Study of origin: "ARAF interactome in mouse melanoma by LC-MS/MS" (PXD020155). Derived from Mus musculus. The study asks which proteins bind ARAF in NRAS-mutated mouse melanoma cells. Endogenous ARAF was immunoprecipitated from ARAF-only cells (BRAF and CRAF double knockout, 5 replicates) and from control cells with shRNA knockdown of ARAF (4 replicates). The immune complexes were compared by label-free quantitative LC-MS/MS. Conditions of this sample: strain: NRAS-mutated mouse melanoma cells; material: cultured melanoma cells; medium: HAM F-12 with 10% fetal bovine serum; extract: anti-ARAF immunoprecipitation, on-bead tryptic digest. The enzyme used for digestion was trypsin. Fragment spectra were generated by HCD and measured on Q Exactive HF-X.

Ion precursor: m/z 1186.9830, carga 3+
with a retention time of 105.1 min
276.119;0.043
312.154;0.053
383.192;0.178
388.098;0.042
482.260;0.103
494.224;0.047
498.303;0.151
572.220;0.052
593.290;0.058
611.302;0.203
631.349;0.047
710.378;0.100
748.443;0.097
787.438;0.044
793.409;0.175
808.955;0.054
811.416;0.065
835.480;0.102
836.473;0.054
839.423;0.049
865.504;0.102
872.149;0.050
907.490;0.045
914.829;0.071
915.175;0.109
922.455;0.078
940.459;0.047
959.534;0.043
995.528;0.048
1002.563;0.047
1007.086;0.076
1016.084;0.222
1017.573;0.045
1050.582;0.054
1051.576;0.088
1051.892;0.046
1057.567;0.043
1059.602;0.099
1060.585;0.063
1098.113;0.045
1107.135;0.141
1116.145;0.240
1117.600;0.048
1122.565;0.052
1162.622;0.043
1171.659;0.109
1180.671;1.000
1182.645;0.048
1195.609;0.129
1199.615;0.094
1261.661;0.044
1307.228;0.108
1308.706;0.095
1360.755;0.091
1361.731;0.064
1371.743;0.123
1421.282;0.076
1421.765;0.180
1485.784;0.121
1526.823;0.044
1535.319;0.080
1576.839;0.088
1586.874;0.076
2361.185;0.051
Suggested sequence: RLIDLHSPSEIVKQITSISIEPGVEVEVTIADA
ID confidence: 0.99
Calculated monoisotopic mass: 3557.9192 Da
Matched intensity: 63%
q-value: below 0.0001
Protein match: Small ribosomal subunit protein uS10 (Rps20, P60867)
Position in protein: 87-119
Organism: Mus musculus
Observed mass: 3557.927 Da
Order not shown by the fragments: R1-D4, L5-H6, P8-I11, K13-Q14, T16-S17, P22-V24, T29-I30, A31-A33
Ions assigned: 276.119: y3 | 383.192: EPGV internal | 482.260: PGVEV internal | 498.303: b4 | 611.302: PGVEVE internal | 631.349: b11(2+) | 748.443: b6 | 808.955: b14(2+) | 835.480: b7 | 865.504: b15(2+) | 959.534: b17(2+) | 1007.086: b18-H2O(2+) | 1016.084: b18(2+) | 1050.582: b19-H2O(2+) | 1059.602: b19(2+) | 1107.135: b20-H2O(2+) | 1116.145: b20(2+) | 1171.659: b21-H2O(2+) | 1180.671: b21(2+) | 1199.615: y12 | 1261.661: y24-H2O(2+) | 1307.228: b24(2+) | 1360.755: b12 | 1371.743: b25(2+) | 1421.282: b26(2+) | 1485.784: b27(2+) | 1526.823: b28-NH3(2+) | 1535.319: b28(2+) | 1576.839: b29-H2O(2+)